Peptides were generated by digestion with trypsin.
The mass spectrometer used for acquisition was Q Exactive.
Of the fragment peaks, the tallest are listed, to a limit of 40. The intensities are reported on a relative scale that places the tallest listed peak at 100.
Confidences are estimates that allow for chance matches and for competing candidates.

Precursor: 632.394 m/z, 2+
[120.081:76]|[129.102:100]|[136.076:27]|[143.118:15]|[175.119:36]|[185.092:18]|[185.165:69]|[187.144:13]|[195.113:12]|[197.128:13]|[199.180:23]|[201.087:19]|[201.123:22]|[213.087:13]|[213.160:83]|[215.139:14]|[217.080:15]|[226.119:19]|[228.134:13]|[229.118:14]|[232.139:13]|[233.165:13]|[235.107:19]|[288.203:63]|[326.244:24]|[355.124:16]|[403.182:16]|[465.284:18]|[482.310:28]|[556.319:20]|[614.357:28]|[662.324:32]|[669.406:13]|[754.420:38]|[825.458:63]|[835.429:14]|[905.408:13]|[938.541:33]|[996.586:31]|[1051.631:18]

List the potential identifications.
LVIIAGNTPPLR
P(correct): 0.99

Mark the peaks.
175.119 y1, 185.165 a2, 195.113 int(PP), 213.160 b2, 288.203 y2, 326.244 b3, 465.284 y4-17, 482.310 y4, 754.420 y7, 825.458 y8, 938.541 y9, 1051.631 y10

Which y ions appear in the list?
y1, y2, y4, y7, y8, y9 and y10.

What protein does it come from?
L30e-like protein (AA0117_g8318, A0A177DCE6, Alternaria alternata), residues 44 to 55.

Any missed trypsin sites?
It has none.

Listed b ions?
b2 and b3.